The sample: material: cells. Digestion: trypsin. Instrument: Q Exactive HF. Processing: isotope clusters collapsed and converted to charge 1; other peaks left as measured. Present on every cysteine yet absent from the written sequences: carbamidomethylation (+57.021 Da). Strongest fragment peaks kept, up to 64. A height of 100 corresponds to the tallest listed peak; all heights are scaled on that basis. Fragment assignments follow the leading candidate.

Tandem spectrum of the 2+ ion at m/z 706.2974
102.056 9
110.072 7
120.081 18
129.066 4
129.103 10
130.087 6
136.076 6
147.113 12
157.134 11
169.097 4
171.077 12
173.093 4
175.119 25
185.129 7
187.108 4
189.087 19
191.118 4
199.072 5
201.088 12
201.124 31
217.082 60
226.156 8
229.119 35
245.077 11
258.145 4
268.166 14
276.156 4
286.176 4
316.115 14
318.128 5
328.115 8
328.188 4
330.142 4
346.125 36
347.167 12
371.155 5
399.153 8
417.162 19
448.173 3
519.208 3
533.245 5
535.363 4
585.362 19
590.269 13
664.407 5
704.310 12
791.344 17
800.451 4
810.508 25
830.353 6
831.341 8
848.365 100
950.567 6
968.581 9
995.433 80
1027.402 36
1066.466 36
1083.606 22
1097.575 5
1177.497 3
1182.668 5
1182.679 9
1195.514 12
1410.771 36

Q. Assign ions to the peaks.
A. 848.365 (y8), 995.433 (y9), 217.082 (b2), 346.125 (b3), 1066.466 (y10), 175.119 (y1), 417.162 (b4), 189.087 (a2), 120.081 (immonium F), 791.344 (y7), 316.115 (internal DEA), 590.269 (y5), 201.088 (internal EA), 1195.514 (y11), 704.310 (y6), 347.167 (y3), 245.077 (internal DE), 102.056 (immonium E), 399.153 (b4-18), 328.115 (b3-18), 831.341 (y8-17), 830.353 (y8-18), 199.072 (b2-18), 533.245 (y4), 318.128 (a3), 173.093 (internal EA-28), 330.142 (y3-17), 1177.497 (y11-18)

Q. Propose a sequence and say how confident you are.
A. TDEAFGSNGWGDR (very strong, 99%)

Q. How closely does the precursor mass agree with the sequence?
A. Taking 706.2973 as the calculated m/z, the error equals +0.2 ppm.

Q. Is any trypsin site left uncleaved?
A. No site was missed.